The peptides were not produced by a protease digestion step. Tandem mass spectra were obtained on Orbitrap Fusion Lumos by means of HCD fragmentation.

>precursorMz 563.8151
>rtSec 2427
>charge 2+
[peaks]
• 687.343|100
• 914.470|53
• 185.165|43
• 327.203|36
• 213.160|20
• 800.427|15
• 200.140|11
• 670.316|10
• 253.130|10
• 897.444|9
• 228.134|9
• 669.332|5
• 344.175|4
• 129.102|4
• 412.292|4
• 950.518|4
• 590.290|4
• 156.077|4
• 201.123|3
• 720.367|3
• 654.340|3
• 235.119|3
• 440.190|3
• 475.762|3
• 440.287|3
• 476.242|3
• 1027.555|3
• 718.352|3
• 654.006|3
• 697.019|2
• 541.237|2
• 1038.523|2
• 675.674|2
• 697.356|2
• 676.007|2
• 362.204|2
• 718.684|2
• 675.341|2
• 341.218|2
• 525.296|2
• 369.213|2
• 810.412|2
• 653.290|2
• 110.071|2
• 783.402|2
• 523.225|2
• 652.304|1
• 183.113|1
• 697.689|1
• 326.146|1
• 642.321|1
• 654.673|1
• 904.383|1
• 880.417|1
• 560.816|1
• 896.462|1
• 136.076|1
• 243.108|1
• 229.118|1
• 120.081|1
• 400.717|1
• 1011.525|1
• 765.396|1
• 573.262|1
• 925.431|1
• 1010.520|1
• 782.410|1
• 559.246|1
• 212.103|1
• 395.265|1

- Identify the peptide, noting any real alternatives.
  VINLPNNNTK (confident)

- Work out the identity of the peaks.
  362.20: y3 | 476.24: y4 | 590.29: y5 | 687.34: y6 | 344.18: y6++ | 800.43: y7 | 400.72: y7++ | 914.47: y8 | 1027.56: y9 | 213.16: b2 | 327.20: b3 | 440.29: b4 | 129.10: y1-H2O | 573.26: y5-NH3 | 669.33: y6-H2O | 670.32: y6-NH3 | 782.41: y7-H2O | 783.40: y7-NH3 | 896.46: y8-H2O | 897.44: y8-NH3 | 1010.52: y9-NH3 | 185.17: a2 | 412.29: a4 | 200.14: internal-IN-CO | 212.10: internal-PN | 228.13: internal-IN | 326.15: internal-PNN | 341.22: internal-INL | 440.19: internal-PNNN | 541.24: internal-PNNNT | 1011.53: y9-NH3 13C

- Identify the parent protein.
  Carbamoyl-phosphate synthase [ammonia], mitochondrial (CPS1, P31327), residues 1435 to 1444.

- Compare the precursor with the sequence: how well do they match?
  The calculated m/z equals 563.8144; accordingly, the error equals +1.3 ppm.